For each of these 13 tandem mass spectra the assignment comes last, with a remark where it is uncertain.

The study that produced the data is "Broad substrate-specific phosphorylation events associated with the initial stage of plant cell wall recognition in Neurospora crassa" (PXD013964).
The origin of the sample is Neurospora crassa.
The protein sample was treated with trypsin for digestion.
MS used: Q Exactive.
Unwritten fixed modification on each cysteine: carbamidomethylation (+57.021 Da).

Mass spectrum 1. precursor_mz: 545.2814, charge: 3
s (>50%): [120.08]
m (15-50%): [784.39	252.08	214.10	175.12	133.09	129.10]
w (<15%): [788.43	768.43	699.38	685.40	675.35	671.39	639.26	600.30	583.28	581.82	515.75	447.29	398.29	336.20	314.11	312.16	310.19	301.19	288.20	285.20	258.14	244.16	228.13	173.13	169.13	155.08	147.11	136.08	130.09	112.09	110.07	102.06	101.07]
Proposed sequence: RKLPGTDT(+79.97)PVDVQK (good, 90%)
Ions assigned:
immonium Q: 101.07
immonium R-NH3: 112.09
y1-H2O: 129.10
y1-NH3: 130.09
y1: 147.11
y2-NH3: 258.14
b2: 285.20
b3: 398.29
b11-H3PO4++: 581.82
y6: 685.40
b7: 768.43

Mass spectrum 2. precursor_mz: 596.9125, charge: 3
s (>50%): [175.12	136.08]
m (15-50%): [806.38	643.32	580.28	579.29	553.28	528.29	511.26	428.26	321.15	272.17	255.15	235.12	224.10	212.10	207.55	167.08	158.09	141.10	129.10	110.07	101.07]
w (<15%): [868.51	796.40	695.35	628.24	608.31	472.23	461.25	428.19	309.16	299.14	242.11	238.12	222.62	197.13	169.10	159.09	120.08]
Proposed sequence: AS(+79.97)TWQDDVYDQQPR (fair, 65%); AST(+79.97)WQDDVYDQQPR (speculative, 30%)
Ions assigned (best match):
immonium Q: 101.07
immonium Y: 136.08
y1-NH3: 158.09
immonium W: 159.09
y1: 175.12
b3-H3PO4: 242.11
y2-NH3: 255.15
y2: 272.17
b4-H3PO4: 428.19
y4-NH3: 511.26
y4: 528.29
y5: 643.32
y6: 806.38

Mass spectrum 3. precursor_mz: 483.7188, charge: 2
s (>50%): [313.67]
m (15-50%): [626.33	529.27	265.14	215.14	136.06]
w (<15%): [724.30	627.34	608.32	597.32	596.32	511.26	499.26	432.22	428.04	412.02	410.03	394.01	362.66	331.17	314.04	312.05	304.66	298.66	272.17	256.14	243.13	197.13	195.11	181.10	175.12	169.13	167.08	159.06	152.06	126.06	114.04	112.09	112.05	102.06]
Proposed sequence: LEPPTS(+79.97)SR (speculative, 35%); LEPPTSS(+79.97)R (speculative, 35%); LEPPT(+79.97)SSR (speculative, 25%)
Ions assigned (best match):
immonium E: 102.06
immonium R-NH3: 112.09
y1: 175.12
int PP: 195.11
a2: 215.14
b2: 243.13
y5-H3PO4++: 265.14
y6-H3PO4++: 313.67
y3-H3PO4: 331.17
y6++: 362.66
y4-H3PO4: 432.22
y5-H3PO4: 529.27
y6-H3PO4: 626.33
y6: 724.30

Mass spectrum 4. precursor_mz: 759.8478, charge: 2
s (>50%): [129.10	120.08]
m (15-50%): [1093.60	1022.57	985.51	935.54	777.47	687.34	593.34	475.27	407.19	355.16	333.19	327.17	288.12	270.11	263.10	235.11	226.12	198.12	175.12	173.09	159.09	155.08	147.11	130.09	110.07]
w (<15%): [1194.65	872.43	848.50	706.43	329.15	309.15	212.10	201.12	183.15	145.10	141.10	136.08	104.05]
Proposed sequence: SSAT(+79.97)PSWDLSFLK (tentative, 45%); S(+79.97)SATPSWDLSFLK (speculative, 5%)
Ions assigned (best match):
immonium F: 120.08
y1-H2O: 129.10
y1-NH3: 130.09
y1: 147.11
immonium W: 159.09
b4-H3PO4: 329.15

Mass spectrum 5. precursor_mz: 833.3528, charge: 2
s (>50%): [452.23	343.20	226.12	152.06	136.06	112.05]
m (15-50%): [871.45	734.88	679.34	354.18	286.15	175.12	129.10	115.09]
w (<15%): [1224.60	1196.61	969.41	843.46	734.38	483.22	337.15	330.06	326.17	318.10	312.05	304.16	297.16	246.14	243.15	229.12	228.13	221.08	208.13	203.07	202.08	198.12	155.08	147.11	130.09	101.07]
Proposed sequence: T(+79.97)PSYNDAYVNGTQR (speculative, 35%); TPSY(+79.97)NDAYVNGTQR (speculative, 15%)
Ions assigned (best match):
immonium Q: 101.07
y1: 175.12
y2-NH3: 286.15

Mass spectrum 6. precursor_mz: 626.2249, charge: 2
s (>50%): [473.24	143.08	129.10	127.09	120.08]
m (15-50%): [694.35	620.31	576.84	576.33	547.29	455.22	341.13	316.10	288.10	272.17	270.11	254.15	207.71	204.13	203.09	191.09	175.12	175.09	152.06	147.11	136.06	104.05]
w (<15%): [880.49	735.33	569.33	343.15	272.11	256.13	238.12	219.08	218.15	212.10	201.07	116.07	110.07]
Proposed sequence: SMS(+79.97)MDFPGDGK (fair, 75%); S(+79.97)MSMDFPGDGK (speculative, 25%)
Ions assigned (best match):
immonium M: 104.05
immonium F: 120.08
y1-H2O: 129.10
y1: 147.11
a2: 191.09
b2-H2O: 201.07
y2: 204.13
b2: 219.08
b3-H3PO4: 288.10
y5: 473.24
y6: 620.31
y7: 735.33

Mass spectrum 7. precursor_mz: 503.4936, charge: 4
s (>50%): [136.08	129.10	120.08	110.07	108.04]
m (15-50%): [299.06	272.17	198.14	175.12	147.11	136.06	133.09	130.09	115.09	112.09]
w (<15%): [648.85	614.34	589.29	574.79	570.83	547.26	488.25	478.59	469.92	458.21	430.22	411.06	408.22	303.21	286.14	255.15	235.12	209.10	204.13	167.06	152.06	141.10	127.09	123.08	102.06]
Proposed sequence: SSHAPHS(+79.97)SGPSLGRPSLTR (speculative, 30%); S(+79.97)SHAPHSSGPSLGRPSLTR (speculative, 10%); SSHAPHSS(+79.97)GPSLGRPSLTR (speculative, 10%); SS(+79.97)HAPHSSGPSLGRPSLTR (speculative, 10%)
Ions assigned (best match):
immonium H: 110.07
immonium R-NH3: 112.09
y1: 175.12
y11++: 570.83
y12++: 614.34
y13-H3PO4++: 648.85

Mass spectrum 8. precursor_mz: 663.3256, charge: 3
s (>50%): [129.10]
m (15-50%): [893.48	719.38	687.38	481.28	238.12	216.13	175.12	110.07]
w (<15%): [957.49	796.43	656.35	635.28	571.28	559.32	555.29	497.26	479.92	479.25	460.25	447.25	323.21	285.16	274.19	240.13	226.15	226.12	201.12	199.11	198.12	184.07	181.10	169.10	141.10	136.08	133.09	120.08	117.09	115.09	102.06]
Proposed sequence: SKS(+79.97)PAPPGTKPPKPESM(+15.99)R (fair, 80%); S(+79.97)KSPAPPGTKPPKPESM(+15.99)R (speculative, 10%)
Ions assigned (best match):
immonium E: 102.06
y1: 175.12
b2-H2O: 198.12
b2-NH3: 199.11
b2: 216.13
b3-H3PO4: 285.16
int KPP: 323.21
y8-CH4SO++: 447.25
y8++: 479.25
int PPGTK: 481.28
y5-CH4SO: 571.28
y5: 635.28
y13-CH4SO++: 687.38
y13++: 719.38
y7-CH4SO: 796.43
y8-CH4SO: 893.48
y8: 957.49

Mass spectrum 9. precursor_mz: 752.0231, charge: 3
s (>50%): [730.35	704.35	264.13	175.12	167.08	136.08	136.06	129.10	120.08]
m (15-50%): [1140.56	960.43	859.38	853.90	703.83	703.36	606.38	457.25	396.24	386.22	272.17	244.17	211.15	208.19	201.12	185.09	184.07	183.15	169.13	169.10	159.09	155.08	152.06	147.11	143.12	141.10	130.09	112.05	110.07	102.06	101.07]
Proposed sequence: RGLS(+79.97)PIPSVSGYTEGSEAPNR (good, 90%)
Ions assigned:
immonium E: 102.06
immonium Y: 136.08
y1: 175.12
y3: 386.22
b4-H3PO4: 396.24
y4: 457.25
b6-H3PO4: 606.38
b6: 704.35
y7: 730.35
y8: 859.38
y9: 960.43

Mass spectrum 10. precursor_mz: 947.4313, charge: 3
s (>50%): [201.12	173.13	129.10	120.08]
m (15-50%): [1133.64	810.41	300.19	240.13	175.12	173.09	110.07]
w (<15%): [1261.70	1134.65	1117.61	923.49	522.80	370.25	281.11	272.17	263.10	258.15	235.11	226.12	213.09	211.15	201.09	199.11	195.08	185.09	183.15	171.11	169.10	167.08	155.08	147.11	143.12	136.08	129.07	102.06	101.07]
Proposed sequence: TVVASS(+79.97)NNSEDEHEGAPLLSSSVFQR (speculative, 30%); TVVAS(+79.97)SNNSEDEHEGAPLLSSSVFQR (speculative, 30%); TVVASSNNS(+79.97)EDEHEGAPLLSSSVFQR (speculative, 25%)
Ions assigned (best match):
immonium Q: 101.07
immonium E: 102.06
immonium H: 110.07
immonium F: 120.08
int GA: 129.07
int VA-CO: 143.12
int AP: 169.10
int VA: 171.11
a2: 173.13
y1: 175.12
int PL-CO: 183.15
b2: 201.12
int PL: 211.15
int GAP: 226.12
int VAS-H2O: 240.13
int VAS: 258.15
b3: 300.19
y7: 810.41
y8: 923.49
y10: 1133.64
y12: 1261.70

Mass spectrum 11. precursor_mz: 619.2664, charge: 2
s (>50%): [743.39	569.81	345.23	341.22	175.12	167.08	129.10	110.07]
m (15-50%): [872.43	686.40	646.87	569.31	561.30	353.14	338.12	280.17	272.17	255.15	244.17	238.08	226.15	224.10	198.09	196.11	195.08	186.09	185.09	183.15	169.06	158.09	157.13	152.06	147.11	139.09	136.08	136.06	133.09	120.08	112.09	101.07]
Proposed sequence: TS(+79.97)PEPWDGIR (fair, 80%); T(+79.97)SPEPWDGIR (speculative, 10%)
Ions assigned (best match):
immonium R-NH3: 112.09
y1-NH3: 158.09
y1: 175.12
y3: 345.23
y6: 743.39
y7: 872.43

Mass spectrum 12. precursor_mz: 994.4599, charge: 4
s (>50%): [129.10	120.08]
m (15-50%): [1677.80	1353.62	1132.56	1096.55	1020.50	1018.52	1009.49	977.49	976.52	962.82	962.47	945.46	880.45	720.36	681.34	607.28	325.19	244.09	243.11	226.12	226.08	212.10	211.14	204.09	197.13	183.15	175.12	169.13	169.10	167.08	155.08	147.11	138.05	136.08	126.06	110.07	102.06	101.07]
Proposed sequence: SSSAGGGGGNVQFGGPLGGS(+79.97)PVDKFPNLNTEEGFNEASKK (speculative, 35%); SSS(+79.97)AGGGGGNVQFGGPLGGSPVDKFPNLNTEEGFNEASKK (speculative, 10%); SS(+79.97)SAGGGGGNVQFGGPLGGSPVDKFPNLNTEEGFNEASKK (speculative, 10%); S(+79.97)SSAGGGGGNVQFGGPLGGSPVDKFPNLNTEEGFNEASKK (speculative, 5%)
Ions assigned (best match):
immonium Q: 101.07
immonium E: 102.06
immonium F: 120.08
y1-H2O: 129.10
y1: 147.11
int GGP: 212.10
int AGGG: 243.11
b3-H2O: 244.09
y8: 880.45
y9: 1009.49
y20++: 1132.56
y12: 1353.62
y15: 1677.80

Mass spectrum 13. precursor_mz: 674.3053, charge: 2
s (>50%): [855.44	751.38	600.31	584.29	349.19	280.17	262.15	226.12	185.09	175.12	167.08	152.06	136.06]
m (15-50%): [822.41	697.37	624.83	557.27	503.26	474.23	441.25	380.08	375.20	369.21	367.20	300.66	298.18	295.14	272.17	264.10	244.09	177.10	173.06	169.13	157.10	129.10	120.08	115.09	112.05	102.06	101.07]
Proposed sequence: (-17.03)-QS(+79.97)TIGTIGTGHGR (tentative, 60%); (-17.03)-QST(+79.97)IGTIGTGHGR (speculative, 30%)
Ions assigned (best match):
immonium Q: 101.07
y1: 175.12
y7++: 349.19
b3: 380.08
y6: 584.29
y7: 697.37
y9: 855.44